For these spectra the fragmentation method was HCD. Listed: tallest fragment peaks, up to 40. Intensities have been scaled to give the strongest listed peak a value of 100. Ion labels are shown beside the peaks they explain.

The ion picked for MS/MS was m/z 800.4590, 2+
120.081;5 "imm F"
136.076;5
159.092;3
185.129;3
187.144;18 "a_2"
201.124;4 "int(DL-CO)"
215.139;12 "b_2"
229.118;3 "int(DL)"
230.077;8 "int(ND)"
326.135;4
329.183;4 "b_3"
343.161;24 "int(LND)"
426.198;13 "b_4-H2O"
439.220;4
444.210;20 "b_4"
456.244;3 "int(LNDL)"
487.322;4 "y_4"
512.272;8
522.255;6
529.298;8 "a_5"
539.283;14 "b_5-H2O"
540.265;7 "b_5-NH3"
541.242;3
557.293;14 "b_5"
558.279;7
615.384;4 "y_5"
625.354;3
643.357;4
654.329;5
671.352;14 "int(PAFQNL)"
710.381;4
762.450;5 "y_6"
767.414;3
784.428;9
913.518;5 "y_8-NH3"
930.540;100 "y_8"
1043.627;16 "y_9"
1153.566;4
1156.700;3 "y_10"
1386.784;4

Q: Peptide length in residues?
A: 14 residues in total.

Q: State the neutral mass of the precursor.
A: 1598.903 Da, which is the difference m/z − 1.00728 multiplied by 2.

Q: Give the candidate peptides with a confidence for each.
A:
1) TLNDLIPAFQNLLK (99%)

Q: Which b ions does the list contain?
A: b2, b3, b4 and b5.